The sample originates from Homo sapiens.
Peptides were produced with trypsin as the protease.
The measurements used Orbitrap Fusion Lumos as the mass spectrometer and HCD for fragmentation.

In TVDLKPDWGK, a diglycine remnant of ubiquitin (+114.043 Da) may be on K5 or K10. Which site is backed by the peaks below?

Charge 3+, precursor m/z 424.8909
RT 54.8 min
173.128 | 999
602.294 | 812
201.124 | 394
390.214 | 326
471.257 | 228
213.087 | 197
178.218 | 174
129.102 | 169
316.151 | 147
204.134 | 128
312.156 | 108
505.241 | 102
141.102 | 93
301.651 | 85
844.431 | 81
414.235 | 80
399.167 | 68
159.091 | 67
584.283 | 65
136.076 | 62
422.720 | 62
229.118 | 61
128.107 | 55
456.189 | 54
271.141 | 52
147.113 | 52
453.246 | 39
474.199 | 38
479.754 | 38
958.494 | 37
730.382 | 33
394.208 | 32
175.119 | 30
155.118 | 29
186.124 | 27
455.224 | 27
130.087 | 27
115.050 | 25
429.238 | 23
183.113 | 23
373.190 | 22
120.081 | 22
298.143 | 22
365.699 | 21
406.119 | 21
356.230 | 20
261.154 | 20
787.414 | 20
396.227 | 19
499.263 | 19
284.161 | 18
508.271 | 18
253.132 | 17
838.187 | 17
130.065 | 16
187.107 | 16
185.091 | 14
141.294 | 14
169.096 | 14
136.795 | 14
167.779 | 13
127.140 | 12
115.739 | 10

K5 fits y2+ at 204.134, y3+ at 390.214 and y5+ at 602.294; the alternative, K10, fails to. Modified at K5: TVDLK(gg)PDWGK.

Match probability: 99%
Explained peaks: 173.13 is a2+; 602.29 is y5+; 201.12 is b2+; 390.21 is y3+; 471.26 is int(DLK(gg)); 213.09 is int(PD); 129.10 is y1-H2O+; 316.15 is b3+; 204.13 is y2+; 505.24 is y4+; 301.65 is y5++; 844.43 is y6+; 399.17 is int(PDW); 159.09 is imm. W; 584.28 is y5-H2O+; 422.72 is y6++; 229.12 is int(DL); 456.19 is int(PDWG); 147.11 is y1+; 186.12 is y2-H2O+; 455.22 is int(K(gg)PD); 130.09 is y1-NH3+; 429.24 is b4+; 183.11 is b2-H2O+; 373.19 is y3-NH3+; 298.14 is b3-H2O+; 356.23 is int(LK(gg)); 187.11 is y2-NH3+; 185.09 is int(PD-CO)